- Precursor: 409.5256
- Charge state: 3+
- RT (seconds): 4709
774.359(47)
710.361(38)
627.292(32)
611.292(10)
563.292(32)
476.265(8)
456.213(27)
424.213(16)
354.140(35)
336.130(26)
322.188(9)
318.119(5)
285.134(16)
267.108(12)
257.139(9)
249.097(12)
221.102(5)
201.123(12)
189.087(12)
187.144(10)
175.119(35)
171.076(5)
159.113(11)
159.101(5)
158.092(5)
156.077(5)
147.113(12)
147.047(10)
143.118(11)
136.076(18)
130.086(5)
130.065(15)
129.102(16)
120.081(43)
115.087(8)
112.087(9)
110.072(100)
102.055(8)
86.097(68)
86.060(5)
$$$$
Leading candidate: VSEHFSAM[+15.9949]FR
Est. probability: 99%
Modifications: oxidation on M8; Formula: C54H79N15O16S; Explained intensity: 69%; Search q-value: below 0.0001; Precursor neutral mass: 1225.555 Da
Explained peaks:
102.06 → immonium E
110.07 → immonium H
112.09 → immonium R-NH3
120.08 → immonium F
158.09 → y1-NH3
159.11 → a2
175.12 → y1
249.10 → int(EH-H2O)
257.14 → int(HF-CO)
267.11 → int(EH)
285.13 → int(HF)
322.19 → y2
336.13 → int(SEH-H2O)
354.14 → int(SEH)
424.21 → y7-CH4SO++
456.21 → y7++
476.27 → y4-CH4SO
563.29 → y5-CH4SO
627.29 → y5
710.36 → y6-CH4SO
774.36 → y6

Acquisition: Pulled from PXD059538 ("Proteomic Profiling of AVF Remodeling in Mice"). Species of origin: Mus musculus. Protein cleavage by trypsin. Spectra were acquired on Q Exactive HF.